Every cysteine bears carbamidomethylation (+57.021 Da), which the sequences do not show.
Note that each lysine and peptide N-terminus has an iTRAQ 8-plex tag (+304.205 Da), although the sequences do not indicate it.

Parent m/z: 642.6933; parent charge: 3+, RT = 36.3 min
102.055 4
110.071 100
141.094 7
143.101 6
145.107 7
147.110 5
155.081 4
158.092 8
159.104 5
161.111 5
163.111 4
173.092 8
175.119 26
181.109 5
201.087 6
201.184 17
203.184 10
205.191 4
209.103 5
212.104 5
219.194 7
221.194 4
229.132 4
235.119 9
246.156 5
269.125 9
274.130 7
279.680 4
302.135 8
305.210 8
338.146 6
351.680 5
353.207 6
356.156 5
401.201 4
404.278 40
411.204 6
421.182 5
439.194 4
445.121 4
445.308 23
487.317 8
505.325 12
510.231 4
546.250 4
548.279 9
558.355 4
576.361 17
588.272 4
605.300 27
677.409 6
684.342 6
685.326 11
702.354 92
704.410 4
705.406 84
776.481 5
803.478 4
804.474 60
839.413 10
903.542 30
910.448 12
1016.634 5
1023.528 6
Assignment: VTAEVVLAHPGGGSTAR (confidence 99%)
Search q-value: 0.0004
Source protein: Dolichyl-diphosphooligosaccharide--protein glycosyltransferase subunit 1 (Rpn1, P07153)
Residues: 47-63
Residues the ladder does not order: G12-T15
Fragment ions: imm E = 102.055, imm H = 110.071, internal PG = 155.081, y1-NH3 = 158.092, internal TA = 173.092, y1 = 175.119, internal AH-CO = 181.109, internal AE = 201.087, internal AH = 209.103, internal PGG = 212.104, y2-NH3 = 229.132, internal HP = 235.119, y2 = 246.156, internal PGGG = 269.125, internal TAE = 302.135, whole tag = 305.210, y8(2+) = 351.680, internal PGGGS = 356.156, internal TAEV = 401.201, b1 = 404.278, y9-H2O(2+) = 411.204, b2-H2O = 487.317, b2 = 505.325, y6 = 548.279, b3-H2O = 558.355, b3 = 576.361, y7-NH3 = 588.272, y7 = 605.300, a4 = 677.409, y8-H2O = 684.342, y8-NH3 = 685.326, y8 = 702.354, b4 = 705.406, a5 = 776.481, b5 = 804.474, y9 = 839.413, b6 = 903.542, y10 = 910.448, b7 = 1016.634, y11 = 1023.528

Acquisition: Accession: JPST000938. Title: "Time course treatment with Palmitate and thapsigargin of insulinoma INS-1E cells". In terms of species, the sample is from Rattus rattus. The protein sample was treated with trypsin for digestion. Acquisition: HCD on LTQ Orbitrap Velos.